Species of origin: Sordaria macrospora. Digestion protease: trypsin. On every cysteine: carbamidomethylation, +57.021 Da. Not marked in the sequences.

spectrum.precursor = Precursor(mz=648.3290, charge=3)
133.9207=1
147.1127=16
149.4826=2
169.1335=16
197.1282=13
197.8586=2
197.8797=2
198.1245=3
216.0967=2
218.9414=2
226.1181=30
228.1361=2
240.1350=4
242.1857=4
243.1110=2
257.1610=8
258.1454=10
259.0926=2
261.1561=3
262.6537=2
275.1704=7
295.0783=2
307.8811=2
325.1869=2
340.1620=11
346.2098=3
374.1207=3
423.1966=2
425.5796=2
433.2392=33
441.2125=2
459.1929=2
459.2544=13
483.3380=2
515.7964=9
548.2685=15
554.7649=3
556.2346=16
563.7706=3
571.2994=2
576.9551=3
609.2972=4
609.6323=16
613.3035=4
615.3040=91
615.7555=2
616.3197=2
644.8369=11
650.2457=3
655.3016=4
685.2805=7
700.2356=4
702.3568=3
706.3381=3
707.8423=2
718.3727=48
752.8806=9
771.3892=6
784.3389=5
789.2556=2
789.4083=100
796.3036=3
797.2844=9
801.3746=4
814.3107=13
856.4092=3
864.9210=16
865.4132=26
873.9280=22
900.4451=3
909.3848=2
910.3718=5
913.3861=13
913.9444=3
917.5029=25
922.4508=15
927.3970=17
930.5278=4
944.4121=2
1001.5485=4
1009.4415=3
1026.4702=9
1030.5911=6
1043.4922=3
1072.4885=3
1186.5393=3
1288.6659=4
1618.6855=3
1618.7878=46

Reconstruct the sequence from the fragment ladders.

Precursor m/z 648.3290, charge 3+, neutral mass 1941.965 Da.

Series: y; read from: C-terminus; start: water plus a proton (19.018):
y1 147.1127: +128.0949 = K
y2 275.1704: +128.0577 = Q
y3 346.2098: +71.0394 = A
y4 433.2392: +87.0294 = S
y5 548.2685: +115.0293 = D
y7 718.3727: +170.1042 = a gap consistent with A + V, or G + L/I
y8 789.4083: +71.0356 = A
y9 917.5029: +128.0946 = K
y10 1030.5911: +113.0882 = L/I
y12 1288.6659: +258.0748 = maybe E + E
y(n) 1618.7878: +330.1219 = a stretch of undetermined residues
Taking the last y ion from MH+ leaves 324.18 = a stretch of undetermined residues

From the N-terminus, the b series, with one proton (1.007) as its origin:
b2 197.1282: +196.1209 = a gap consistent with P + V
b3 325.1869: +128.0587 = Q
b(n) 655.3016: +330.1147 = a stretch of undetermined residues
b(n) 784.3389: +129.0373 = E
b(n) 913.3861: +129.0472 = E
b(n) 1026.4702: +113.0841 = L/I

Sequence with mass gaps: <gap 196.1209>Q<gap 330.1147>EELKA<gap 170.1042>DSAQK. Any L could be I.

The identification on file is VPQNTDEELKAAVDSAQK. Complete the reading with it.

- VP: calculated 196.121, observed 196.1209
- NTD: calculated 330.118, observed 330.1147
- AV: calculated 170.106, observed 170.1042
Its calculated mass is 1941.964 Da, and the precursor gives 1941.965.

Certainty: 0.99
Fragment assignments:
m/z 789.41: y8
m/z 615.30: y17+++
m/z 718.37: y7
m/z 1618.79: y15
m/z 433.24: y4
m/z 226.12: internal PQ
m/z 865.41: y16-NH3++
m/z 917.50: y9
m/z 873.93: y16++
m/z 864.92: y16-H2O++
m/z 169.13: a2
m/z 556.23: internal PQNTD
m/z 147.11: y1
m/z 548.27: y5
m/z 922.45: y17++
m/z 459.25: y9++
m/z 197.13: b2
m/z 913.39: b8
m/z 340.16: internal PQN
m/z 644.84: y12++
m/z 258.15: y2-NH3
m/z 515.80: y10++
m/z 1026.47: b9
m/z 752.88: y14++
m/z 257.16: y2-H2O
m/z 275.17: y2
m/z 685.28: internal PQNTDE
m/z 1030.59: y10
m/z 771.39: y8-H2O
m/z 784.34: b7
m/z 242.19: internal LK
m/z 1288.67: y12
m/z 655.30: b6
m/z 801.37: y15-NH3++
m/z 613.30: b11++
m/z 1009.44: b9-NH3
m/z 702.36: y13++
m/z 913.94: y17-NH3++
m/z 374.12: internal DEE
m/z 198.12: internal PQ-CO
m/z 346.21: y3
m/z 259.09: internal EE
m/z 216.10: internal NT
m/z 325.19: b3